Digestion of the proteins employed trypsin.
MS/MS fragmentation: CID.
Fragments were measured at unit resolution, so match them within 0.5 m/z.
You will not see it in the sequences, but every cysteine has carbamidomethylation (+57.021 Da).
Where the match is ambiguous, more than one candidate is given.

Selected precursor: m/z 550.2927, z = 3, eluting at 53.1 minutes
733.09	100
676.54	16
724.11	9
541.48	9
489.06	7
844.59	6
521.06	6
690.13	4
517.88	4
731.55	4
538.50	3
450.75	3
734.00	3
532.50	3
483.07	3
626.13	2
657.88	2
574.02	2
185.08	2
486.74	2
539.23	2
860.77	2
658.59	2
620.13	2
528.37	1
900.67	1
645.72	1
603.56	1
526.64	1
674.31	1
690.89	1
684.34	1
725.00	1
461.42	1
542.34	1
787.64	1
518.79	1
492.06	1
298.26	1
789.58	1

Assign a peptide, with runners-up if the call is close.
AILTNNGDKNFVTNK, near certain

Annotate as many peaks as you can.
733.09 y13^2+; 676.54 y12^2+; 724.11 y13-H2O^2+; 489.06 y13^3+; 626.13 y11^2+; 185.08 b2

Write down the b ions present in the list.
b2.

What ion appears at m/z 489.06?
mz=489.06; ion=y13^3+; description=the last 13 residues (LTNNGDKNFVTNK), charge 3+

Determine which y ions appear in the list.
y11, y12 and y13.